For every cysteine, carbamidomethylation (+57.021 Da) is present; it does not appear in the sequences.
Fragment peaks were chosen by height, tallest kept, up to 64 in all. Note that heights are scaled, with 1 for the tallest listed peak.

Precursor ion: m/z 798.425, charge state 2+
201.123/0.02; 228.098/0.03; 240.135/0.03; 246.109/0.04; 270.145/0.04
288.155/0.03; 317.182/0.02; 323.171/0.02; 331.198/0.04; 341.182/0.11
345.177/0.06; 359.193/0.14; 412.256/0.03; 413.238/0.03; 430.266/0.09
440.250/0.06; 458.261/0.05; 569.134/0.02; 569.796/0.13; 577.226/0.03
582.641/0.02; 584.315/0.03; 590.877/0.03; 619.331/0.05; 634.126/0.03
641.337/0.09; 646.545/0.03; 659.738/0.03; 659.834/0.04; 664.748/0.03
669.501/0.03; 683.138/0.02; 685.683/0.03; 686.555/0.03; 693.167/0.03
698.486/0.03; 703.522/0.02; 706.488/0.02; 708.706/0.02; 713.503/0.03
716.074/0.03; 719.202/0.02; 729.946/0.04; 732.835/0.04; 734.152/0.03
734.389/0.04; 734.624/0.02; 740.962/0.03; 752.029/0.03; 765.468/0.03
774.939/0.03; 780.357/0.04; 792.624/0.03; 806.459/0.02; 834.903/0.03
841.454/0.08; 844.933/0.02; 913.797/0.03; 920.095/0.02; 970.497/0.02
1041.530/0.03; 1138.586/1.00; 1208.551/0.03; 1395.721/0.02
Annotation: 584.315 = y5 | 641.337 = y6 +G | 841.454 = y8 +SL | 970.497 = y9 +E | 1041.530 = y10 +A | 1138.586 = y11 +P | 569.796 = y11²⁺ | 619.331 = y12²⁺ +V | 1395.721 = y14 +SA | 201.123 = b2 +LS | 288.155 = b3 +S | 359.193 = b4 +A | 458.261 = b5 +V | 270.145 = b3-H2O | 341.182 = b4-H2O | 440.250 = b5-H2O | 331.198 = a4 | 430.266 = a5 | 228.098 = internal SSA-H2O | 246.109 = internal SSA | 345.177 = internal SSAV
Assignment: LSSAVPAESLGPSPQR
Posterior probability: 99%
Also possible: nothing close
Mods: none
Monoisotopic mass: 1594.8315 Da
Matched intensity: 64%
Cleavages seen: 9 of 15
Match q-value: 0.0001
Protein: Uncharacterized protein (TGME49_310170, A0A125YTK4)
Organism: Toxoplasma gondii

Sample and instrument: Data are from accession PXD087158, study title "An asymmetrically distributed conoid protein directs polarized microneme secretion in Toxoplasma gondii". The biological material was derived from Toxoplasma gondii ME49. Digestion protease: trypsin.